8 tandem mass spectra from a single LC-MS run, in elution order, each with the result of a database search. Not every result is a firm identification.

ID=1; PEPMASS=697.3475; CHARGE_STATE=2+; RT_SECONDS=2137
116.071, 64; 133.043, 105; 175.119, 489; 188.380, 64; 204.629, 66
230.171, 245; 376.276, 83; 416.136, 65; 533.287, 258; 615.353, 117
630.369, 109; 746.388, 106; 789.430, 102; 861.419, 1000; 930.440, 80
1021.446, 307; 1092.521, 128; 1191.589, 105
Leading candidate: unknown

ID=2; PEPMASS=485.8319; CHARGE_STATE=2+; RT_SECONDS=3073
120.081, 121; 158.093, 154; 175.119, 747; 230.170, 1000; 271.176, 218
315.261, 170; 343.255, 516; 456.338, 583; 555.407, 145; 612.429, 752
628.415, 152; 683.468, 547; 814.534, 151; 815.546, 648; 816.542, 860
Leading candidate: (+229.16)-LLVGALR
Match probability: 0.90
Precursor mass error: -4.7 ppm
Share of listed intensity explained: 74%
Bonds covered: 6 of 6
Annotation: 230.170 [tag ion] | 612.429 [b4] | 175.119 [y1] | 456.338 [b2] | 683.468 [b5] | 343.255 [b1] | 271.176 [y2-NH3] | 315.261 [a1] | 158.093 [y1-NH3] | 628.415 [y6] | 555.407 [b3]

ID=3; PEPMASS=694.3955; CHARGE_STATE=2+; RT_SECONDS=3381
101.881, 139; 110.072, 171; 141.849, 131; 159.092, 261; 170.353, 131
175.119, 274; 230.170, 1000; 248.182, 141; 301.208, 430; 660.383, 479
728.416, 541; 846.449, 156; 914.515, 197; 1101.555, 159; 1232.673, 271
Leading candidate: unassigned

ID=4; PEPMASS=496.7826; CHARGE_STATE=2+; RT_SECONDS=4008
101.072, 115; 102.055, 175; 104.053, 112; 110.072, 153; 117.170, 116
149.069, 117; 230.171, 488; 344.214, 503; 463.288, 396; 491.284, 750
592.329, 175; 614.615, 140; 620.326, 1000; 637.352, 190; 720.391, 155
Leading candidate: none found

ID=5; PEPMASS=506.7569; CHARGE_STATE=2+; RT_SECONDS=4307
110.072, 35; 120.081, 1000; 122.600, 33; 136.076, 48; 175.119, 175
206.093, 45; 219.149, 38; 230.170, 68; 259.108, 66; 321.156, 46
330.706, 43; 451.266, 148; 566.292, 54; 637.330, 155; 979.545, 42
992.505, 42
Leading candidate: (+42.01)-SFVADLYR
Match probability: 0.85
Precursor mass error: -3.3 ppm
Share of listed intensity explained: 83%
Bonds covered: 4 of 7
Annotation: 120.081 [imm F] | 175.119 [y1] | 637.330 [y5] | 451.266 [y3] | 259.108 [b2-H2O] | 566.292 [y4] | 136.076 [imm Y] | 321.156 [y2-NH3]

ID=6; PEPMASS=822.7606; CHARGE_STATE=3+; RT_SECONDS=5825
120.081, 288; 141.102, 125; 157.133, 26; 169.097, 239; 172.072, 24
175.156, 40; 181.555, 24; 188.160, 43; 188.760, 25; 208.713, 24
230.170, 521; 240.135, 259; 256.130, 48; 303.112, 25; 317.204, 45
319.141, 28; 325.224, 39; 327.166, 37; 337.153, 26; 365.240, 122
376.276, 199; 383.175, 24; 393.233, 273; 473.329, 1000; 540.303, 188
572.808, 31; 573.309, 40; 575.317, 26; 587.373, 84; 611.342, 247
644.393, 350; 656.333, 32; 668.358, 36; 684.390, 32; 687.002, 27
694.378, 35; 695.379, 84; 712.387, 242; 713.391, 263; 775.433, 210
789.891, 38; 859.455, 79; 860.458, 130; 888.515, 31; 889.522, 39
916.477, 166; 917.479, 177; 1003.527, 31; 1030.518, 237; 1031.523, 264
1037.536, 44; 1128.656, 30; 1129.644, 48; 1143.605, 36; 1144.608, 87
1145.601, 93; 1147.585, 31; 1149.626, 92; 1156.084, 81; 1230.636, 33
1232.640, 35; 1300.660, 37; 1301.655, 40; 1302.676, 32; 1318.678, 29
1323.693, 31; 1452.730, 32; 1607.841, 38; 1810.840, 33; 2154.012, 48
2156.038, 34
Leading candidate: no peptide assigned

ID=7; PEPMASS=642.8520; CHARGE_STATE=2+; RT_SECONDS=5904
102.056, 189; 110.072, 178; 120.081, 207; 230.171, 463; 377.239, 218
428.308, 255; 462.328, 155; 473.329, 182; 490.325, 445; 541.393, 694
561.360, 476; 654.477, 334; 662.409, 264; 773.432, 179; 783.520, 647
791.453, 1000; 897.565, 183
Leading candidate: unidentified

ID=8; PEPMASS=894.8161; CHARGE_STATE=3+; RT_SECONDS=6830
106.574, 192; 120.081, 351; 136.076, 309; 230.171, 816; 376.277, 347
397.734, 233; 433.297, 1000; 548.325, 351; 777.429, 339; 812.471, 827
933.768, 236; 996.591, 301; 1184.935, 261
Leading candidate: (+229.16)-LVGPESLANIGDVFYTGTADGK(+229.16)
Match probability: 0.90
Precursor mass error: -2.0 ppm
Share of listed intensity explained: 83%
Bonds covered: 6 of 21
Annotation: 433.297 [y2] | 812.471 [b6] | 230.171 [tag ion] | 120.081 [imm F] | 548.325 [y3] | 376.277 [y1] | 777.429 [y6] | 136.076 [imm Y] | 996.591 [b8]

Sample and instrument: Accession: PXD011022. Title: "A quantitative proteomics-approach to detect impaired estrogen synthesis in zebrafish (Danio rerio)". Material from Danio rerio was analysed. Sample details: material: liver; time: 21 days exposure. The enzyme used for digestion was trypsin. These spectra were measured on Q Exactive.